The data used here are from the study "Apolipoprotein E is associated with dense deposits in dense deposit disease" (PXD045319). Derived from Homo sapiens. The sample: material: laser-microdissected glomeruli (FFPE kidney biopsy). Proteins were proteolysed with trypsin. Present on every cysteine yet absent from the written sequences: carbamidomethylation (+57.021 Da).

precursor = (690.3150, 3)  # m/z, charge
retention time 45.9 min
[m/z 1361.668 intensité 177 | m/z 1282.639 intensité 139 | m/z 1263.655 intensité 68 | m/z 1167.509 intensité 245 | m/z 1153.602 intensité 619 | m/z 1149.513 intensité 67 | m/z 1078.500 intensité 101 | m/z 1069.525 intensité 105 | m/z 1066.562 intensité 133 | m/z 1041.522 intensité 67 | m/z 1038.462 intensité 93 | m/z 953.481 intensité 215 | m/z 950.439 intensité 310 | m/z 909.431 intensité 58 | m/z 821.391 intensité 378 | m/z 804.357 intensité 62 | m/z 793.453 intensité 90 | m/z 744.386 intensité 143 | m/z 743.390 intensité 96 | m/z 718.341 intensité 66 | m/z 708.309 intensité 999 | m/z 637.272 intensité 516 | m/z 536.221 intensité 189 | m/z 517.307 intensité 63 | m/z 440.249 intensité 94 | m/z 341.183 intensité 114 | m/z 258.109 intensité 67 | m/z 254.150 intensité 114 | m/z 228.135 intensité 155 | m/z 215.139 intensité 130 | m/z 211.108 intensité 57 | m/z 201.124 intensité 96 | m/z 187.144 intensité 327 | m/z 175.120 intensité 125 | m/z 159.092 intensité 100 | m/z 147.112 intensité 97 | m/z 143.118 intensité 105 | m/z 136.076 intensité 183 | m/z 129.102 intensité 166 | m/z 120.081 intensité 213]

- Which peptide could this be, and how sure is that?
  {"GTLSVMEDSAQEIATCNSR": "confident, 99%"}

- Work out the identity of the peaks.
  - 175.120: y1
- 187.144: internal TL-CO
- 201.124: internal LS
- 215.139: internal TL
- 254.150: b3-H2O
- 258.109: internal QE
- 341.183: b4-H2O
- 440.249: b5-H2O
- 536.221: y4
- 637.272: y5
- 708.309: y6
- 718.341: b7
- 804.357: y7-NH3
- 821.391: y7
- 950.439: y8
- 1078.500: y9
- 1149.513: y10

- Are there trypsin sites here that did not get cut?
  The peptide contains none.

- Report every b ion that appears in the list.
  b7.